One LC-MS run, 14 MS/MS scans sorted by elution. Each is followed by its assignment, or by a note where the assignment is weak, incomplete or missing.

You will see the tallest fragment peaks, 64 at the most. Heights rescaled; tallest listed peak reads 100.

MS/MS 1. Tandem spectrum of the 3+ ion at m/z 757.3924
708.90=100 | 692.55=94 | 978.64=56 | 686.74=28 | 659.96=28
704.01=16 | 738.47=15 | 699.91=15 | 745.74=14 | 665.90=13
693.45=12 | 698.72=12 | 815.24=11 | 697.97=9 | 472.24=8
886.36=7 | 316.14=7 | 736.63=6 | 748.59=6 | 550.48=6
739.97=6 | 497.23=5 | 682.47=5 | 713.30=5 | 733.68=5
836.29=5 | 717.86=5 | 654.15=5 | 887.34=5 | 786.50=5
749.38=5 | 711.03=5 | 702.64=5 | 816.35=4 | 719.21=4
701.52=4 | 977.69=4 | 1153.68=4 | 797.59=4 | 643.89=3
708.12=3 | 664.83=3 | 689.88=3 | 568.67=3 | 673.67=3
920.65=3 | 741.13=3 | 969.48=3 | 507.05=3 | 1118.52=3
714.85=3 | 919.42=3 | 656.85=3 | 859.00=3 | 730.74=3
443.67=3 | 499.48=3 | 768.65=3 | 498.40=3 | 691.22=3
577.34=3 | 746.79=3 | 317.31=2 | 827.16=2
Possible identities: unknown
Precursor neutral mass: 2269.155 Da

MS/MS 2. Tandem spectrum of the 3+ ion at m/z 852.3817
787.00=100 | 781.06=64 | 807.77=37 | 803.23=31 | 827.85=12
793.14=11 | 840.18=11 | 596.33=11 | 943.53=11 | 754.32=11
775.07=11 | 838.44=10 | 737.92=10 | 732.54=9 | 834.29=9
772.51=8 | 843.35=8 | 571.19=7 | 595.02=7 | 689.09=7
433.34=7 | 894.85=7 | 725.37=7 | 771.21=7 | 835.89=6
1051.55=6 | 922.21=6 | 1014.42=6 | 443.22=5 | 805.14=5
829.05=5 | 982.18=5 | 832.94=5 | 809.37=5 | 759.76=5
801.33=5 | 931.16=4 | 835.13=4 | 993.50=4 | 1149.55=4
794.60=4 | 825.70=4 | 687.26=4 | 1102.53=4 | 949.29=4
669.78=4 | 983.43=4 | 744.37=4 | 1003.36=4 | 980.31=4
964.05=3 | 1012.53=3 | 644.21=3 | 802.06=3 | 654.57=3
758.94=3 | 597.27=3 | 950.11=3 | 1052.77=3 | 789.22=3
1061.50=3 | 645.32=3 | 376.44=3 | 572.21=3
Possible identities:
* [TMT6plex]-GSS[Phospho]QPNLSTSHS[Phospho]EQEYGK[TMT6plex] selected as M+1, probability 0.45
* [TMT6plex]-GS[Phospho]SQPNLSTSHS[Phospho]EQEYGK[TMT6plex] selected as M+1, probability 0.40
These differ only in where the modification sits.
Precursor neutral mass: 2554.123 Da (M+1 peak)
Fragment matches for the leading candidate: 433.34 is y2; 443.22 is b3-H3PO4; 571.19 is b4-H3PO4; 572.21 is b4-H3PO4 13C; 596.33 is y3; 597.27 is y3 13C; 654.57 is b11-H3PO4²⁺; 687.26 is y9²⁺; 725.37 is y4; 732.54 is y11-H3PO4²⁺; 737.92 is y10²⁺ or b12-H3PO4²⁺; 781.06 is y11²⁺; 787.00 is b12²⁺; 931.16 is b15-H3PO4²⁺; 943.53 is y14²⁺; 993.50 is b7; 1012.53 is b16-H3PO4²⁺; 1051.55 is y7-H3PO4; 1061.50 is b16²⁺; 1149.55 is y7

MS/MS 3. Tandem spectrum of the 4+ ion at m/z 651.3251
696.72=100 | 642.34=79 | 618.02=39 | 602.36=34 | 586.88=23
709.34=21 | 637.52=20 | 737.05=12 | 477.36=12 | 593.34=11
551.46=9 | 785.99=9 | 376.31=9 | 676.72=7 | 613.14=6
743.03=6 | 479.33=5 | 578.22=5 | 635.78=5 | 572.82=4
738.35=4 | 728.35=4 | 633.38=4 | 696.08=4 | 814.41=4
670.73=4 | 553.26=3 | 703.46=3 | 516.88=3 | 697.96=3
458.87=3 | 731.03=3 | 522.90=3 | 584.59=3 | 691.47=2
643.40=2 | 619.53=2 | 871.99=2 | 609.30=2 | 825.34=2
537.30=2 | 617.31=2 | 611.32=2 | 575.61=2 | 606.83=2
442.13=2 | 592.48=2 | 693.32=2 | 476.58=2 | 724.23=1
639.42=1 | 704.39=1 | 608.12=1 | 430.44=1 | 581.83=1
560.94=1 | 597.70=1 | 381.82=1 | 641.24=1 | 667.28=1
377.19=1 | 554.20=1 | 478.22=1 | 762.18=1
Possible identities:
* [TMT6plex]-K[TMT6plex]AGLESGAEPGDGDS[Phospho]DTTK[TMT6plex], probability 0.95
Theoretical neutral mass: 2601.2780 Da; Intensity explained: 36%; Precursor neutral mass: 2601.271 Da; Cleavage: one end was not made by the enzyme
Fragment matches: 376.31 is y1; 377.19 is y1 13C; 477.36 is y2; 478.22 is y2 13C; 551.46 is b7²⁺; 586.88 is b8²⁺; 602.36 is y10-H3PO4²⁺ or y9²⁺; 642.34 is b9-H2O²⁺ or y10-H2O²⁺; 731.03 is y13-H3PO4²⁺; 785.99 is b12²⁺; 871.99 is b14²⁺

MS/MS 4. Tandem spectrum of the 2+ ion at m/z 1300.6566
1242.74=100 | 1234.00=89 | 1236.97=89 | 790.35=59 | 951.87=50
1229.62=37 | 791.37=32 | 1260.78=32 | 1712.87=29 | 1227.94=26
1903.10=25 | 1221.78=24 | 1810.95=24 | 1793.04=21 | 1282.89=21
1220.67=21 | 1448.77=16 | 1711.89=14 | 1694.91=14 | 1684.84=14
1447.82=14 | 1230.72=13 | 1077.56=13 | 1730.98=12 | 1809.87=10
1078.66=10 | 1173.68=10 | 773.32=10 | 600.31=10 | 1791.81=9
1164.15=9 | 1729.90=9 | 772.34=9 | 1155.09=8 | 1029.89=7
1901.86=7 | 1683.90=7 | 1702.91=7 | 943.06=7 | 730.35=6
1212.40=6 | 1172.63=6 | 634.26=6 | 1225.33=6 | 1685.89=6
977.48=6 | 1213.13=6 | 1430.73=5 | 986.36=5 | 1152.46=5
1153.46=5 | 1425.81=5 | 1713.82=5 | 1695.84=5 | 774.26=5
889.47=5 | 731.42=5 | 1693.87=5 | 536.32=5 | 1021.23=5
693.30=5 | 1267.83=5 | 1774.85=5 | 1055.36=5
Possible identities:
* [TMT6plex]-TLSS[Phospho]PSNRPSGETSVPPPPAVGR selected as M+1, probability 0.75
* [TMT6plex]-TLSSPS[Phospho]NRPSGETSVPPPPAVGR selected as M+1, probability 0.10
* [TMT6plex]-TLS[Phospho]SPSNRPSGETSVPPPPAVGR selected as M+1, probability 0.05
These differ only in where the modification sits.
Precursor neutral mass: 2599.299 Da (M+1 peak)
Fragment matches for the leading candidate: 600.31 is b4-H3PO4; 693.30 is y7; 772.34 is y8-H2O; 773.32 is y8-NH3; 774.26 is y8-NH3 13C; 790.35 is y8; 791.37 is y8 13C; 889.47 is y9; 951.87 is y19²⁺; 1077.56 is y11; 1152.46 is b8; 1164.15 is b22-H3PO4²⁺; 1213.13 is b22²⁺; 1221.78 is a9; 1430.73 is y15-NH3; 1447.82 is y15; 1693.87 is b14-NH3; 1711.89 is b15-H3PO4; 1791.81 is b15-H2O; 1809.87 is b15; 1901.86 is y19

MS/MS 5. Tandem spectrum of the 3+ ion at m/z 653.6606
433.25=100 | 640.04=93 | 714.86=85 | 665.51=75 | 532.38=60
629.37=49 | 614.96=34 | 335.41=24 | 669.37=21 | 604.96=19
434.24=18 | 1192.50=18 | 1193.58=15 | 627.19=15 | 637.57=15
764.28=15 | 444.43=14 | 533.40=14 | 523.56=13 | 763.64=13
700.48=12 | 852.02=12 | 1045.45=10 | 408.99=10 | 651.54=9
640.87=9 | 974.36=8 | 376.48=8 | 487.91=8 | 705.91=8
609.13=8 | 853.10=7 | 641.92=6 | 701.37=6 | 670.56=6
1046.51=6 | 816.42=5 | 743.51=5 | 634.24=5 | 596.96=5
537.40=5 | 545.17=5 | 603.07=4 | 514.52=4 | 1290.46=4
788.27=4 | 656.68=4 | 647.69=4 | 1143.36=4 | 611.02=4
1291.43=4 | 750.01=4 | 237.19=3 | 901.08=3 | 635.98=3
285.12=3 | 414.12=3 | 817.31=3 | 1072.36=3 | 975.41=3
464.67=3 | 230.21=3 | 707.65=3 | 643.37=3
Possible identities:
* [TMT6plex]-SVESS[Phospho]SGEAFHVGK[TMT6plex], probability 0.35
* [TMT6plex]-SVESSS[Phospho]GEAFHVGK[TMT6plex], probability 0.35
* [TMT6plex]-SVES[Phospho]SSGEAFHVGK[TMT6plex], probability 0.30
These differ only in where the modification sits.
Precursor neutral mass: 1957.960 Da
Fragment matches for the leading candidate: 335.41 is y4²⁺; 376.48 is y1; 408.99 is y5²⁺; 433.25 is y2; 434.24 is y2 13C; 444.43 is y6²⁺; 487.91 is b8-H3PO4²⁺; 523.56 is b9-H3PO4²⁺; 532.38 is y3; 533.40 is y3 13C; 537.40 is y8²⁺; 545.17 is b3; 596.96 is b10-H3PO4²⁺; 665.51 is b11-H3PO4²⁺; 669.37 is y4; 670.56 is y4 13C; 743.51 is b13-H3PO4²⁺; 764.28 is b12²⁺; 788.27 is b6-H3PO4; 816.42 is y5; 817.31 is y5 13C; 974.36 is b8-H3PO4; 975.41 is b8-H3PO4 13C; 1045.45 is b9-H3PO4; 1046.51 is b9-H3PO4 13C; 1072.36 is b8; 1143.36 is b9; 1192.50 is b10-H3PO4; 1193.58 is b10-H3PO4 13C; 1290.46 is b10; 1291.43 is b10 13C

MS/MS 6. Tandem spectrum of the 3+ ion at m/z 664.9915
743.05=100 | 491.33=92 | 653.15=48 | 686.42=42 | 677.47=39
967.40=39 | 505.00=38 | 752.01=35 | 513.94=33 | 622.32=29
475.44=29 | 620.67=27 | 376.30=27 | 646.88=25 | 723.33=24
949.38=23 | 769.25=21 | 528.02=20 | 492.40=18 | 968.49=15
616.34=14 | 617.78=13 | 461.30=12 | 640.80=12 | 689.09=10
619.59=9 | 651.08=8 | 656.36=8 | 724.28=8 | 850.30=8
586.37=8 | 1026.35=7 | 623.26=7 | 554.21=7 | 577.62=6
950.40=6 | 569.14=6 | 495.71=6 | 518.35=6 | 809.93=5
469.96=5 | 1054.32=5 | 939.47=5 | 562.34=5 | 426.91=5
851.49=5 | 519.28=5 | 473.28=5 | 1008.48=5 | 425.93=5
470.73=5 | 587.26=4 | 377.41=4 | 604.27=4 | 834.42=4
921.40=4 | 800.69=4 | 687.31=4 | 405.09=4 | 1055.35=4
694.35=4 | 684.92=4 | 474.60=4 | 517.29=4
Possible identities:
* [TMT6plex]-SISS[Phospho]PSVSSETMDK[TMT6plex], probability 0.90
* [TMT6plex]-SIS[Phospho]SPSVSSETMDK[TMT6plex], probability 0.05
These differ only in where the modification sits.
Theoretical neutral mass: 1991.9528 Da; Intensity explained: 60%; Precursor neutral mass: 1991.953 Da
Fragment matches for the leading candidate: 376.30 is y1; 377.41 is y1 13C; 473.28 is y2-H2O; 475.44 is b7-H2O²⁺; 491.33 is y2; 492.40 is y2 13C; 513.94 is y7²⁺; 517.29 is b3; 528.02 is b8²⁺; 586.37 is b4-H3PO4; 604.27 is y3-H2O; 622.32 is y3; 623.26 is y3 13C; 677.47 is b11-H2O²⁺; 686.42 is b11²⁺; 723.33 is y4; 724.28 is y4 13C; 743.05 is b12-H2O²⁺; 752.01 is b12²⁺; 834.42 is y5-H2O; 921.40 is y6-H2O; 939.47 is y6; 967.40 is b7; 968.49 is b7 13C; 1008.48 is y7-H2O

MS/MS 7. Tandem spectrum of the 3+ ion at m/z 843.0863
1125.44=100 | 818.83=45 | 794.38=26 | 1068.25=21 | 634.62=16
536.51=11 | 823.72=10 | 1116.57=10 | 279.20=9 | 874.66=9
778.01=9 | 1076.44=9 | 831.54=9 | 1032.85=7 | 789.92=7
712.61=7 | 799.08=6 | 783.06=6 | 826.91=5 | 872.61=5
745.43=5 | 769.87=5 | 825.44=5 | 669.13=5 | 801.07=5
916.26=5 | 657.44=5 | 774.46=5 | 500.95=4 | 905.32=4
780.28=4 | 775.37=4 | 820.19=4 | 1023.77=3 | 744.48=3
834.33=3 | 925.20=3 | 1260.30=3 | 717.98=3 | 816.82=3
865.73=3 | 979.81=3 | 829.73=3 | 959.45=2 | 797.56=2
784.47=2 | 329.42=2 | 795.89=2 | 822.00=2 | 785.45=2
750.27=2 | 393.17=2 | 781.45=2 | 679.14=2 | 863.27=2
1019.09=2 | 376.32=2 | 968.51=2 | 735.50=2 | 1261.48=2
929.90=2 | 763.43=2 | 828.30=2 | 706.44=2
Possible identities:
* [TMT6plex]-K[TMT6plex]ADVQAPVS[Phospho]PSETSQANPY, probability 0.95
Theoretical neutral mass: 2526.2409 Da; Intensity explained: 45%; Precursor neutral mass: 2526.237 Da; Cleavage: one end was not made by the enzyme
Fragment matches: 279.20 is y2; 393.17 is y3; 536.51 is b6²⁺; 634.62 is b8²⁺; 669.13 is b9-H3PO4²⁺; 745.43 is a3; 780.28 is y7; 781.45 is y7 13C; 825.44 is b12-H3PO4²⁺; 872.61 is b4; 874.66 is b12²⁺; 925.20 is b13²⁺; 1019.09 is b16-H3PO4²⁺; 1068.25 is b16²⁺; 1076.44 is b17-H3PO4²⁺ or y10-NH3; 1125.44 is b17²⁺

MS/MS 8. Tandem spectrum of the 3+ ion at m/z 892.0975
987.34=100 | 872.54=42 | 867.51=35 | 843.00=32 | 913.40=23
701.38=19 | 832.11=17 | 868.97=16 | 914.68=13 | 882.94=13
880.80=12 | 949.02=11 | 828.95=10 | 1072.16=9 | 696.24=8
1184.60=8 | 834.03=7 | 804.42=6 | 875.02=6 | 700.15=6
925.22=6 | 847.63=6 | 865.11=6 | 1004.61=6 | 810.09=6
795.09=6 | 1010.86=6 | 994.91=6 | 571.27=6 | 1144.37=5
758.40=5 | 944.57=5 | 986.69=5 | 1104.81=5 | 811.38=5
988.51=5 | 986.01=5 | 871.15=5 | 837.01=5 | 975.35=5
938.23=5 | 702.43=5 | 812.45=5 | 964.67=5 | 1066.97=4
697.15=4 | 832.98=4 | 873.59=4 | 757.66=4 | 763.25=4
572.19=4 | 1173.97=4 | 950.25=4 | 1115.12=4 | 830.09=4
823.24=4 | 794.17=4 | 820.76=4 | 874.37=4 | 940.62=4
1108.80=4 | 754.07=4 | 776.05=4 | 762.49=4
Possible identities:
* [TMT6plex]-IS[Phospho]C[Carbamidomethyl]GGGINVDVNQHPDGGPGGK[TMT6plex] selected as M+1, probability 0.75
Precursor neutral mass: 2673.271 Da (M+1 peak)
Fragment matches: 696.24 is y12²⁺; 701.38 is y6; 702.43 is y6 13C; 832.11 is b14-H3PO4²⁺; 880.80 is b14²⁺ or b15-H3PO4²⁺; 913.40 is y8; 987.34 is b16²⁺; 1072.16 is b20-H3PO4²⁺; 1184.60 is b10-H3PO4

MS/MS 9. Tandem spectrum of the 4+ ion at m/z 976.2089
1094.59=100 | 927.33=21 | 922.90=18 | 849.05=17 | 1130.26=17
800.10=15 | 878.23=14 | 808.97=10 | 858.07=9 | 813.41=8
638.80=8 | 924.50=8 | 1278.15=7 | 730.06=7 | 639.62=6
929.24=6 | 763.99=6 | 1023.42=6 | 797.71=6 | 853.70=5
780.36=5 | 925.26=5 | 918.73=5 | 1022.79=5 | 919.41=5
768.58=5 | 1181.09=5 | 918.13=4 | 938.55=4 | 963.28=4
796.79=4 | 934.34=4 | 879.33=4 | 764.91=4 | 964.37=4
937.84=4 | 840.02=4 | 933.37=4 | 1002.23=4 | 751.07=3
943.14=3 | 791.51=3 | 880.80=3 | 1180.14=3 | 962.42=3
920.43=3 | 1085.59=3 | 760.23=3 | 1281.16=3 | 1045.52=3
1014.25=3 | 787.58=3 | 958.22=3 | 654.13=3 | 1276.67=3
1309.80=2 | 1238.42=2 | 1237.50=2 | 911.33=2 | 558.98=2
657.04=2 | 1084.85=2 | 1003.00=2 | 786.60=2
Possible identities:
* [TMT6plex]-SHMS[Phospho]GS[Phospho]PGPGGSNTAPSTPVIGGSDK[TMT6plex]PGMEEK[TMT6plex] selected as M+1, probability 0.25
* [TMT6plex]-S[Phospho]HMSGS[Phospho]PGPGGSNTAPSTPVIGGSDK[TMT6plex]PGMEEK[TMT6plex] selected as M+1, probability 0.20
* [TMT6plex]-S[Phospho]HMS[Phospho]GSPGPGGSNTAPSTPVIGGSDK[TMT6plex]PGMEEK[TMT6plex] selected as M+1, probability 0.15
* [TMT6plex]-SHMSGS[Phospho]PGPGGS[Phospho]NTAPSTPVIGGSDK[TMT6plex]PGMEEK[TMT6plex] selected as M+1, probability 0.15
These differ only in where the modification sits.
Precursor neutral mass: 3900.806 Da (M+1 peak)
Fragment matches for the leading candidate: 654.13 is b4-H3PO4; 808.97 is b15-H3PO4²⁺; 813.41 is b14-H2O²⁺; 858.07 is b15²⁺; 878.23 is b6-H3PO4; 879.33 is b6-H3PO4 13C; 919.41 is y6; 920.43 is y6 13C; 958.22 is b6-H2O; 1094.59 is y17²⁺; 1130.26 is b8; 1180.14 is y19²⁺; 1276.67 is y7

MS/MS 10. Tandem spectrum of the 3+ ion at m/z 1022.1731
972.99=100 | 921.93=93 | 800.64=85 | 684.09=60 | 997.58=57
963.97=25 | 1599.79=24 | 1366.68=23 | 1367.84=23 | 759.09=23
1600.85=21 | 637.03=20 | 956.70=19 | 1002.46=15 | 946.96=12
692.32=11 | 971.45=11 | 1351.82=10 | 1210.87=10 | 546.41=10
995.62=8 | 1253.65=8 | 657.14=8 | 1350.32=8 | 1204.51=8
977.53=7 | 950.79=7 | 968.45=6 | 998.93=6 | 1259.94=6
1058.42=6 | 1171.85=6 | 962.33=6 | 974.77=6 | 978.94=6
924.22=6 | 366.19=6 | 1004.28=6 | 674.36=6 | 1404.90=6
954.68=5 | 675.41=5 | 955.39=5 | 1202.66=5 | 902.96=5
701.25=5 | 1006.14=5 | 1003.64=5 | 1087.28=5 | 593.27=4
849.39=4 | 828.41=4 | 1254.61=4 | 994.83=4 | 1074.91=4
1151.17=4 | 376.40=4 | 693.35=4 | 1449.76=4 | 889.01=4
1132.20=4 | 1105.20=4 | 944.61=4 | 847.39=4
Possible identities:
* [TMT6plex]-LLNSTNREDEDT[Phospho]PPNSPNVDLGK[TMT6plex] selected as M+1, probability 0.85
Theoretical neutral mass: 3062.4963 Da; Intensity explained: 46%; Precursor neutral mass: 3063.497 Da (M+1 peak)
Fragment matches: 546.41 is y3; 637.03 is b9²⁺; 657.14 is b4; 684.09 is y11²⁺; 692.32 is b10-H2O²⁺; 701.25 is b10²⁺; 759.09 is b11²⁺; 800.64 is b12-H3PO4²⁺; 847.39 is y14-H3PO4²⁺; 954.68 is b15-H3PO4²⁺; 971.45 is y7; 997.58 is b16-H3PO4²⁺; 1058.42 is y8; 1210.87 is b20-H3PO4²⁺; 1366.68 is y11; 1367.84 is y11 13C; 1449.76 is y12-H3PO4; 1599.79 is b12-H3PO4; 1600.85 is b12-H3PO4 13C

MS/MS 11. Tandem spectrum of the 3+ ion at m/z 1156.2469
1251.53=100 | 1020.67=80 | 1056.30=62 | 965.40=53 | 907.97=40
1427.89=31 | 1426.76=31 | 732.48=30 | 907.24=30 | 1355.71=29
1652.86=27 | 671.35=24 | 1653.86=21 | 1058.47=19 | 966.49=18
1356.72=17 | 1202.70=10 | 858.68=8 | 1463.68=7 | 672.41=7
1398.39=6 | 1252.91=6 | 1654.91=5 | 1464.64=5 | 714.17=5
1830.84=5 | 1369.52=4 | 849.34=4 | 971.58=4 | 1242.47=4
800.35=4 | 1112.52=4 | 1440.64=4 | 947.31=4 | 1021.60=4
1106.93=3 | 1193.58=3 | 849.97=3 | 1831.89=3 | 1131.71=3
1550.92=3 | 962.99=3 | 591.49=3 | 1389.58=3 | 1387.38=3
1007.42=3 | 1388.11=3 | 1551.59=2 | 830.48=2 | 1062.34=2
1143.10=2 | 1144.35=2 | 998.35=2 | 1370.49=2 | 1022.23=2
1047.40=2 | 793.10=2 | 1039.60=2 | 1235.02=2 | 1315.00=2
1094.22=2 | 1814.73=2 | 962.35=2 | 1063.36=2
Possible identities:
* [TMT6plex]-YGGSVGSQPPPVAPEPGPVPSS[Phospho]PSQEPPTK[TMT6plex] selected as M+1, probability 0.90
* [TMT6plex]-YGGSVGSQPPPVAPEPGPVPS[Phospho]SPSQEPPTK[TMT6plex] selected as M+1, probability 0.05
These differ only in where the modification sits.
Theoretical neutral mass: 3464.7271 Da; Intensity explained: 77%; Precursor neutral mass: 3465.719 Da (M+1 peak)
Fragment matches for the leading candidate: 591.49 is y9-H3PO4²⁺; 671.35 is y4; 672.41 is y4 13C; 732.48 is y11²⁺; 800.35 is y5; 830.48 is y13²⁺; 907.24 is y15²⁺; 962.99 is y16-H2O²⁺; 965.40 is b8; 966.49 is b8 13C; 971.58 is y17-H3PO4²⁺; 1020.67 is y17²⁺; 1056.30 is y18²⁺; 1112.52 is y8; 1193.58 is y21-H2O²⁺; 1202.70 is y21²⁺; 1251.53 is y22²⁺; 1355.71 is b12; 1356.72 is b12 13C; 1387.38 is y25²⁺; 1426.76 is b13; 1427.89 is y26-H2O²⁺; 1463.68 is y11; 1464.64 is y11 13C; 1652.86 is b15; 1653.86 is b15 13C

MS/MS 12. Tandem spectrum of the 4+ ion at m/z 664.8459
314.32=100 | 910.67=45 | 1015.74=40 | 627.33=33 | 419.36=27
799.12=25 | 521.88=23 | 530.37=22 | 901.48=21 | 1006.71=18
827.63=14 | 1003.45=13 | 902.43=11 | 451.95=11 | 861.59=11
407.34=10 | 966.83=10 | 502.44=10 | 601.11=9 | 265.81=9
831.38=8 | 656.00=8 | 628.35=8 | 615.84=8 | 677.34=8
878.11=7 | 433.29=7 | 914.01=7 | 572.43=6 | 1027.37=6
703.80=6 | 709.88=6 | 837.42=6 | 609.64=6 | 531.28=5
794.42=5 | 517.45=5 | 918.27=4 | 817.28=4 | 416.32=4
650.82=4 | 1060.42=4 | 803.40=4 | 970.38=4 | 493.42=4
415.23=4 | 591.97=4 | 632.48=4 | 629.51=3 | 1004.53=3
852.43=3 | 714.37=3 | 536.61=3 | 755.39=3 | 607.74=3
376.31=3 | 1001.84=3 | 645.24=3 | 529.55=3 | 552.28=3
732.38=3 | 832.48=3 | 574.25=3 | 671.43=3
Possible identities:
* [TMT6plex]-EGGTASVATGPDS[Phospho]PSPVPLPPGK[TMT6plex], probability 0.60
* [TMT6plex]-EGGTASVATGPDSPS[Phospho]PVPLPPGK[TMT6plex], probability 0.35
These differ only in where the modification sits.
Precursor neutral mass: 2655.354 Da
Fragment matches for the leading candidate: 265.81 is y3²⁺; 314.32 is y4²⁺; 376.31 is y1; 415.23 is y2-H2O; 419.36 is y6²⁺; 433.29 is y2; 502.44 is b9²⁺; 530.37 is y3; 531.28 is y3 13C; 574.25 is b4; 627.33 is y4; 628.35 is y4 13C; 645.24 is b5; 671.43 is b13-H3PO4²⁺; 714.37 is b6-H2O; 732.38 is b6; 799.12 is y13²⁺; 827.63 is y14²⁺; 831.38 is b7; 832.48 is b7 13C; 837.42 is y6; 861.59 is b17-H3PO4²⁺; 878.11 is y15²⁺; 901.48 is b17-H2O²⁺; 910.67 is b17²⁺; 966.83 is b19-H3PO4²⁺; 1003.45 is b9; 1004.53 is b9 13C; 1006.71 is y18²⁺ or b19-H2O²⁺; 1015.74 is b19²⁺; 1060.42 is b10

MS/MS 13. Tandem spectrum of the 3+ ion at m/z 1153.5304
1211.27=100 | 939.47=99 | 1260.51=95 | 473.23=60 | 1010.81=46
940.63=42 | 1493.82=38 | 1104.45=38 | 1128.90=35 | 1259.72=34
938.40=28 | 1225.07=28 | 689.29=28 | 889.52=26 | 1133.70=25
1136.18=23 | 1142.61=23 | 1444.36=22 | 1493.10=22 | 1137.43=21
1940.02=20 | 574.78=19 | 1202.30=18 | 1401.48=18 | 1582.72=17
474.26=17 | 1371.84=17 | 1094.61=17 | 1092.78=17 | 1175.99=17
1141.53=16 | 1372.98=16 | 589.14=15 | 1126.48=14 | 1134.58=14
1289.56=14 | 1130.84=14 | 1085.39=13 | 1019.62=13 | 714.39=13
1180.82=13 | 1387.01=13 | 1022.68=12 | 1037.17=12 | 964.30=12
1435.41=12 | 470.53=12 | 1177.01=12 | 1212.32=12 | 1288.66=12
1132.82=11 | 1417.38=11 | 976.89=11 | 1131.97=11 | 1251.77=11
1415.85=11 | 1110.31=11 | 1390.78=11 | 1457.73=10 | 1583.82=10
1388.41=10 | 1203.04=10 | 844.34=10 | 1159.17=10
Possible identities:
* [TMT6plex]-EDDSK[TMT6plex]DN[Deamidated]DS[Phospho]ESDYMFMAPGAGAIPK[TMT6plex], probability 0.35
* [TMT6plex]-EDDSK[TMT6plex]DNDSES[Phospho]DYMFMAPGAGAIPK[TMT6plex] selected as M+1, probability 0.30
* [TMT6plex]-EDDSK[TMT6plex]DNDS[Phospho]ESDYMFMAPGAGAIPK[TMT6plex] selected as M+1, probability 0.20
Precursor neutral mass: 3457.569 Da
Fragment matches for the leading candidate: 470.53 is y8²⁺; 473.23 is y2; 574.78 is b6²⁺; 589.14 is b3; 714.39 is y5; 939.47 is y8; 940.63 is y8 13C; 1010.81 is y9; 1037.17 is b14-H3PO4²⁺; 1110.31 is b15-H3PO4²⁺; 1141.53 is y10; 1159.17 is b15²⁺; 1175.99 is b16-H3PO4²⁺; 1211.27 is b17-H3PO4²⁺; 1225.07 is b16²⁺; 1260.51 is b17²⁺; 1288.66 is y11; 1401.48 is b21²⁺; 1435.41 is y22²⁺; 1444.36 is y23-H3PO4²⁺ or b23-H3PO4²⁺; 1493.10 is y23²⁺ or b24-H3PO4²⁺; 1582.72 is y13; 1583.82 is y13 13C

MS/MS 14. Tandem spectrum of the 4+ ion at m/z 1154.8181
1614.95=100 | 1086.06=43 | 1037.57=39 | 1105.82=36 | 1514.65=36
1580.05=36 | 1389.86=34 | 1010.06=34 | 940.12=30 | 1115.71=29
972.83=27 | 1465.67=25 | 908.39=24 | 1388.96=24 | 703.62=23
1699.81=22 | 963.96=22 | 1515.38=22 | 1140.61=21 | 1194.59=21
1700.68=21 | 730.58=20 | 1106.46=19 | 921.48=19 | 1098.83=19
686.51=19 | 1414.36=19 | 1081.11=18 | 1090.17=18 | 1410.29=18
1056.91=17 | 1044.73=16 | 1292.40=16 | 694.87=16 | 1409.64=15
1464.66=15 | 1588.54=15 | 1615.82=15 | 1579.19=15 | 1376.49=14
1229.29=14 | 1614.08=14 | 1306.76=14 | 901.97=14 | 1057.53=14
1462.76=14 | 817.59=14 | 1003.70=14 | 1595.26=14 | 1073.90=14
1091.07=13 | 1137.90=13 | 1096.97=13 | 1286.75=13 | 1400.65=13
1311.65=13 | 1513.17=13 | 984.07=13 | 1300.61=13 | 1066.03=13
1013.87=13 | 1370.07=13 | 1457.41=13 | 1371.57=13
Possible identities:
* [TMT6plex]-VDTGVILEEGELK[TMT6plex]DDGEDS[Phospho]EMQVEAPSDSSVIAQQK[TMT6plex] selected as M+1, probability 0.30
Precursor neutral mass: 4615.243 Da (M+1 peak)
Fragment matches: 694.87 is y11²⁺; 703.62 is y4; 730.58 is y12²⁺; 921.48 is b13²⁺; 1044.73 is y24³⁺; 1371.57 is b11; 1400.65 is b21²⁺; 1464.66 is b22²⁺; 1514.65 is b23²⁺; 1579.19 is b24²⁺

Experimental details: The sample is from Homo sapiens. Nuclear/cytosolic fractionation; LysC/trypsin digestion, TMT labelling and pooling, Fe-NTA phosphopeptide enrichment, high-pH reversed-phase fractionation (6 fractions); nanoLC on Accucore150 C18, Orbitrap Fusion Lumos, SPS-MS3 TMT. Recorded for this sample: strain: HEK293T; material: cells; extract: phosphopeptide enrichment (Fe-NTA); fraction: 5. Cleaved with trypsin. Recorded with CID fragmentation (instrument: Orbitrap Fusion Lumos). Fragments were measured at unit resolution, so match them within 0.5 m/z.